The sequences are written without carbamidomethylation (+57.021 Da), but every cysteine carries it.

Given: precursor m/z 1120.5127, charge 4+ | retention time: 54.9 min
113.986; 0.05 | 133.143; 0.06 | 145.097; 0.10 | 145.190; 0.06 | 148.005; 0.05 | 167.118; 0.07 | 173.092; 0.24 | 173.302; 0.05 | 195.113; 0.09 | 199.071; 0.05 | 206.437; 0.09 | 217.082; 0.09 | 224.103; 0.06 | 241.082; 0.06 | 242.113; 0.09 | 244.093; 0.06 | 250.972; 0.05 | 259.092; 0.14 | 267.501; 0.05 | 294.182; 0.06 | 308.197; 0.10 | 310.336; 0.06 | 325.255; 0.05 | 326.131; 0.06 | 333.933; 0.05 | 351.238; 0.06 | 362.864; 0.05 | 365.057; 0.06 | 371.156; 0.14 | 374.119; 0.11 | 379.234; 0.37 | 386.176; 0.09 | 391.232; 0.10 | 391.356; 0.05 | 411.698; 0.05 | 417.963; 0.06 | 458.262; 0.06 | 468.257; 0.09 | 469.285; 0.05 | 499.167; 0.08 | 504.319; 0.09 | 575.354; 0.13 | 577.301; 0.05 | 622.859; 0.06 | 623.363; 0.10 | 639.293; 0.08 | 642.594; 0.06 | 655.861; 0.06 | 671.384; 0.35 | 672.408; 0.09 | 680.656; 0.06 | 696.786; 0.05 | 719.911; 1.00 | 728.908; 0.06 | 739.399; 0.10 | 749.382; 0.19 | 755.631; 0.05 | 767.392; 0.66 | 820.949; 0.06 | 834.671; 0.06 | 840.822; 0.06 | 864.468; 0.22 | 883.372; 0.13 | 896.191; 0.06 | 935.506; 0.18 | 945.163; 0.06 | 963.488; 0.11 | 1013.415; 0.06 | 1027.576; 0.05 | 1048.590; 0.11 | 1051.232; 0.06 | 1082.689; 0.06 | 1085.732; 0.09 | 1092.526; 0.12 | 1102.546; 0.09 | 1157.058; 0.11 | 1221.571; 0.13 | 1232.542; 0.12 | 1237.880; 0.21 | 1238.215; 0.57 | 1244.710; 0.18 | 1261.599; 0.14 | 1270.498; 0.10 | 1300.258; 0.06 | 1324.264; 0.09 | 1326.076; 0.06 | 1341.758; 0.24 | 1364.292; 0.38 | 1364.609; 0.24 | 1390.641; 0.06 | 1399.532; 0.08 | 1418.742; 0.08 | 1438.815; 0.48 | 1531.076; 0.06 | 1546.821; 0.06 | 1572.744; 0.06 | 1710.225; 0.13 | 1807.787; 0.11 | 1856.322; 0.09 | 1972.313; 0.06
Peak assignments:
y7 864.468
y8 +A 935.506
y8++ 468.257
y9 +I 1048.590
y11 +PV 1244.710
y11++ 622.859
y12 +P 1341.758
y12++ 671.384
y13 +P 1438.815
y13++ 719.911
y17++ 963.488
y19++ +EE 1092.526
y20++ +E 1157.058
y21++ +E 1221.571
y31++ 1807.787
y32++ +P 1856.322
y32+++ 1237.880
b2 +TA 173.092
b8 767.392
b3-H2O 242.113
b4-H2O 371.156
b8-H2O 749.382
a2 145.097
a8 739.399
internal-PP-CO 167.118
internal-PP 195.113
internal-SE-H2O 199.071
internal-SE 217.082
internal-EE-H2O 241.082
internal-EN 244.093
internal-EE 259.092
internal-PPV 294.182
internal-PPL 308.197
internal-EED 374.119
internal-PPLA 379.234
internal-PPPV 391.232
internal-PPPVI 504.319
internal-PLAPPV 575.354
internal-PPVSEE 639.293
y11++ isotope 623.363
y32+++ isotope 1238.215
Ranking: {"TASEPPLAPPVSEEEDEEEEEEEDENEPPPVIAPRPEHTK at M+1": "90%"}
Modifications: none
Calculated mass: 4477.0093 Da
Matched intensity: 63%
Protein match: Serine/threonine-protein kinase PAK 3 (PAK3, O75914)
Residues: 175-214
Taxon: Homo sapiens
Precursor neutral mass: 4478.022 Da (M+1 peak)
Stretches of unproven order: T1-A2, S3-A8, P10-E19, D24-E27, P30-V31, P34-K40

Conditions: The sample material stems from Homo sapiens. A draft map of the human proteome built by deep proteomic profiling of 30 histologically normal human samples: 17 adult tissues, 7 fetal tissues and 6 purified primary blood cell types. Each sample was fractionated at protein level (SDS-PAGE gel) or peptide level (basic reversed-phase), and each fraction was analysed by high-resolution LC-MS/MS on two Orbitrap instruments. Sample conditions: clinical group: histologically normal; time: adult; material: frontal cortex; extract: basic reversed-phase peptide fractionation; method: basic reversed-phase fractionation, LTQ Orbitrap Elite; fraction: 06. The protease used was trypsin. Fragmentation technique: HCD.